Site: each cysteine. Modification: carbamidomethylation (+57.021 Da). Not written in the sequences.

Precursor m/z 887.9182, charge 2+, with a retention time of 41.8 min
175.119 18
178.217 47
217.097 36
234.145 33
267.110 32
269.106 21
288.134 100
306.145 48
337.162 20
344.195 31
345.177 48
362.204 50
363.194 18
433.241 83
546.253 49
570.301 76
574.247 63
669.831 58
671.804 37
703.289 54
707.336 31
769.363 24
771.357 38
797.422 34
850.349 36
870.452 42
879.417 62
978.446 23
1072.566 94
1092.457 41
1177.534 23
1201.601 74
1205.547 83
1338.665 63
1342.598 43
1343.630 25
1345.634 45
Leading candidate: FSAMHEFQNLHAQSK
Match confidence: very strong
Also possible: none
Chemical formula: C78H115N23O23S
Calculated monoisotopic mass: 1773.8257 Da
Matched intensity: 83%
Bond coverage: 11 of 14
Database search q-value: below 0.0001
Source protein: Glycogen [starch] synthase, muscle (GYS1, P13807)
Location: 287-301
Species: Homo sapiens
Precursor neutral mass: 1773.822 Da
Fragment annotation: 234.145 is y2; 362.204 is y3; 433.241 is y4; 570.301 is y5; 797.422 is y7; 1072.566 is y9; 1201.601 is y10; 1338.665 is y11; 669.831 is y11++; 306.145 is b3; 574.247 is b5; 703.289 is b6; 850.349 is b7; 1092.457 is b9; 1205.547 is b10; 1342.598 is b11; 671.804 is b11++; 771.357 is b13++; 344.195 is y3-H2O; 345.177 is y3-NH3; 217.097 is b2-H2O; 288.134 is b3-H2O; 546.253 is a5; 879.417 is precursor-NH3++; 267.110 is int HE; 269.106 is int MH; 337.162 is int HAQ

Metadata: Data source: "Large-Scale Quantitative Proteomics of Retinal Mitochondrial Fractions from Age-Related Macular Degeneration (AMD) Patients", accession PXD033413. Sample origin: Homo sapiens. Protein digestion was performed with trypsin. Analysis was carried out on Orbitrap Fusion Lumos.